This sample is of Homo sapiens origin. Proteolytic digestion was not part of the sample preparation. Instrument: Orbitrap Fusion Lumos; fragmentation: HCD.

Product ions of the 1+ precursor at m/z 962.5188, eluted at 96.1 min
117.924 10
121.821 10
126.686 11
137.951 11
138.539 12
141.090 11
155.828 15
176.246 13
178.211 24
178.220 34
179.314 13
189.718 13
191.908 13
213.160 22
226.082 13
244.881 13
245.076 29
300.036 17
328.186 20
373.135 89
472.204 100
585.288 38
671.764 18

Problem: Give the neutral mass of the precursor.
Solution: Applying (m/z − 1.00728) × 1 yields 961.512 Da.

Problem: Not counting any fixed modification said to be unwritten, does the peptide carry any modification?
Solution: Nope.

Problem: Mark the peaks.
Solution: 213.160 internal VL; 245.076 b_2; 373.135 b_3; 472.204 b_4; 585.288 b_5

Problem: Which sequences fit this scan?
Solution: DEQVLVLF
Probability correct: 98%

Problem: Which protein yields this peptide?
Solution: Protein diaphanous homolog 1 (DIAPH1, O60610), residues 89 to 96.

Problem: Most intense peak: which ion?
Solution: m/z 472.204 is identified as b_4, representing the first 4 residues (DEQV), charge 1+.

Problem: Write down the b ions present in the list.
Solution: b2, b3, b4 and b5.